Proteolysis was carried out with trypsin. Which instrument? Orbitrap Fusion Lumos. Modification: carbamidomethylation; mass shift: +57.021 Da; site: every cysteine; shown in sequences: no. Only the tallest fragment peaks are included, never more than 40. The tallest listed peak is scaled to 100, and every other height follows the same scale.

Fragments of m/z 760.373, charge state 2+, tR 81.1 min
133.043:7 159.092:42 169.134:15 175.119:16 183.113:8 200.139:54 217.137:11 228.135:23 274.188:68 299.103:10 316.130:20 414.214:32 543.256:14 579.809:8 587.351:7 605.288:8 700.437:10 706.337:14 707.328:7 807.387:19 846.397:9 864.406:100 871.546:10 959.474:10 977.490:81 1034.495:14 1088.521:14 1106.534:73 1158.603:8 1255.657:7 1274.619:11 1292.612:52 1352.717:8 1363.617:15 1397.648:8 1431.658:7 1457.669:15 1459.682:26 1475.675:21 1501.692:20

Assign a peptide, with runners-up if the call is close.
* NLWELGTTSEDVR	high, 99%

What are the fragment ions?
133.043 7 unassigned
159.092 42 immonium W
169.134 15 unassigned
175.119 16 y1
183.113 8 unassigned
200.139 54 a2
217.137 11 unassigned
228.135 23 b2
274.188 68 y2
299.103 10 unassigned
316.130 20 int(WE)
414.214 32 b3
543.256 14 b4
579.809 8 unassigned
587.351 7 unassigned
605.288 8 y5
700.437 10 unassigned
706.337 14 y6
707.328 7 unassigned
807.387 19 y7
846.397 9 y8-H2O
864.406 100 y8
871.546 10 unassigned
959.474 10 y9-H2O
977.490 81 y9
1034.495 14 unassigned
1088.521 14 y10-H2O
1106.534 73 y10
1158.603 8 unassigned
1255.657 7 unassigned
1274.619 11 unassigned
1292.612 52 y11
1352.717 8 unassigned
1363.617 15 unassigned
1397.648 8 unassigned
1431.658 7 unassigned
1457.669 15 unassigned
1459.682 26 unassigned
1475.675 21 unassigned
1501.692 20 unassigned

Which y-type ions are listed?
y1, y2, y5, y6, y7, y8, y9, y10 and y11.